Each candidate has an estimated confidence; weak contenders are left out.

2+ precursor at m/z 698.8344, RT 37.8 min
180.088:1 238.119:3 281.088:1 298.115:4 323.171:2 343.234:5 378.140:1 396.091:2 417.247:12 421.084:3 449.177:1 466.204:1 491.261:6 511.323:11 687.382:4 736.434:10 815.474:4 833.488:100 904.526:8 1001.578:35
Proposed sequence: NNS[Phospho]PAPPQPAPVK, probability 99%
Error: -0.4 ppm | Matched intensity: 91% | Bonds covered: 6 of 12 | Protein: Cyclin-dependent kinase 12 (Cdk12, Q14AX6) | Position in protein: 1077-1089 | Taxon: Mus musculus | Residues the ladder does not order: N1-S3, P7-Q8, P9-A10, P11-K13
Assignments: 298.115 = b3-H3PO4, 323.171 = int(PPQ), 343.234 = y3, 396.091 = b3, 417.247 = y8²⁺, 466.204 = b5-H3PO4, 491.261 = int(PAPPQ), 511.323 = y5, 736.434 = y7, 833.488 = y8, 904.526 = y9, 1001.578 = y10

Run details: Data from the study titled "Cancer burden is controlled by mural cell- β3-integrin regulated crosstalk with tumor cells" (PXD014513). Sample from Mus musculus. Sample conditions: extract: TiO2 phosphopeptide enrichment. The protease used was trypsin. Mass spectrometer: Q Exactive Plus.